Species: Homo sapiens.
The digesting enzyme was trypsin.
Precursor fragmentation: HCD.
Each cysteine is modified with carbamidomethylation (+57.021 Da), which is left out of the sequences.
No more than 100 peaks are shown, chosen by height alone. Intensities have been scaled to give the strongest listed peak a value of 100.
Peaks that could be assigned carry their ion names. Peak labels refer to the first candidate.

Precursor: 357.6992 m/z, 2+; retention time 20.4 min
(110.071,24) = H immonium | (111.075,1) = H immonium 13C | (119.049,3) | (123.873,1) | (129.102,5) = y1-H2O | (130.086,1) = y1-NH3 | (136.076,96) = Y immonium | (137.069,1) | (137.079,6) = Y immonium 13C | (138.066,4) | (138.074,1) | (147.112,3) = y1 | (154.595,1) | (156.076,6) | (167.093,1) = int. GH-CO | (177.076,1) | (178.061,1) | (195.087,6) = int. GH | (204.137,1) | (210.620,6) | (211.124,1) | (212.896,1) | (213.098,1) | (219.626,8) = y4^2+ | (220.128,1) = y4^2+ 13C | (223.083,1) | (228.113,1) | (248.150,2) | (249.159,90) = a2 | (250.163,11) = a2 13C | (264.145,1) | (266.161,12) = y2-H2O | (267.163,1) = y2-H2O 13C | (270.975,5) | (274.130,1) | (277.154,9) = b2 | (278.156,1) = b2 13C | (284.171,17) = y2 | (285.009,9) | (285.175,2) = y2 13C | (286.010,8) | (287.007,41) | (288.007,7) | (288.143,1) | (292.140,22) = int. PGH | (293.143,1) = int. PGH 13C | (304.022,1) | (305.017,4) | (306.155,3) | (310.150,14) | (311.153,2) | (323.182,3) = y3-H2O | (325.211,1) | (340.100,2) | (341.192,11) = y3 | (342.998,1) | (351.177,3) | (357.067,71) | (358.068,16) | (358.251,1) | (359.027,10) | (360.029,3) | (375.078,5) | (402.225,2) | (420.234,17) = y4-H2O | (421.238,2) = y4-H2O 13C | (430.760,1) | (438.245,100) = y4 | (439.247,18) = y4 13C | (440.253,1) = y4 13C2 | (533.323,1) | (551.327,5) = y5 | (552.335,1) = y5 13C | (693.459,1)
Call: YLPGHK (prob. 99%)
Mods: none | Molecular formula: C34H51N9O8 | Calculated mass: 713.3861 Da | Mass error: -3.1 ppm | Intensity explained: 66% | Bond coverage: 5 of 5 | Precursor neutral mass: 713.384 Da